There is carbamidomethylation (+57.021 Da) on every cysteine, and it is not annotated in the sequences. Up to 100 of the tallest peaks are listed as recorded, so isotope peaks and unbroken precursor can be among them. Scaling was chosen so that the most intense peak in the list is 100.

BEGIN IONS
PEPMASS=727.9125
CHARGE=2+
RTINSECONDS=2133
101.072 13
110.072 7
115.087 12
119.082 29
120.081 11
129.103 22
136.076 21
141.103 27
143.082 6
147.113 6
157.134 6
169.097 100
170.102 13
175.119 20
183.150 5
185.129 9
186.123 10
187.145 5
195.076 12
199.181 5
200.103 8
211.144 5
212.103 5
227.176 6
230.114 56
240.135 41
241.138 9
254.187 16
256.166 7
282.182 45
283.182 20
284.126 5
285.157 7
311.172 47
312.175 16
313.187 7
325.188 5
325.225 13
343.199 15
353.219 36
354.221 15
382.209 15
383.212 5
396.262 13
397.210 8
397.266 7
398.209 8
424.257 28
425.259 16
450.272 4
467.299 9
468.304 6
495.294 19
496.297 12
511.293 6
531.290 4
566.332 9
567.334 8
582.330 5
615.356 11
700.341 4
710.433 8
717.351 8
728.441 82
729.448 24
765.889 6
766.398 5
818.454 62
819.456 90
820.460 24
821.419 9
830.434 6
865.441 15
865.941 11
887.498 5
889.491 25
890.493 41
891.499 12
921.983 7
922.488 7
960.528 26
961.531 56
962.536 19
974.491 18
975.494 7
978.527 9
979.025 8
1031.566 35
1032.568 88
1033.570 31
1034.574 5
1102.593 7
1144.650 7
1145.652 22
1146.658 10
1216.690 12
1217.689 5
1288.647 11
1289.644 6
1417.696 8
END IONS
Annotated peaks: a2 at 115.087, imm(Y) at 136.076, b2 at 143.082, y1 at 175.119, b3 at 240.135, b3 isotope at 241.138, int. AIA at 256.166, int. PAI at 282.182, b4 at 311.172, b4 isotope at 312.175, int. APAI at 353.219, int. APAI isotope at 354.221, a5 at 396.262, a5 isotope at 397.266, b5 at 424.257, b5 isotope at 425.259, a6 at 467.299, b6 at 495.294, b6 isotope at 496.297, b7 at 566.332, y8 at 818.454, y9 at 889.491, y10 at 960.528, y11 at 1031.566, y12 at 1144.650
Interpretation: AAPAIAAAPALAYGAR [0.99]
Formula: C66H107N19O18
Intensity explained: 31%
Protein match: Cuticle protein 21.3 (P82167)
Order not shown by the fragments: P9-A15

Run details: Sample conditions: material: dried whole insect powder. enzyme=trypsin. Recorded on Q Exactive HF.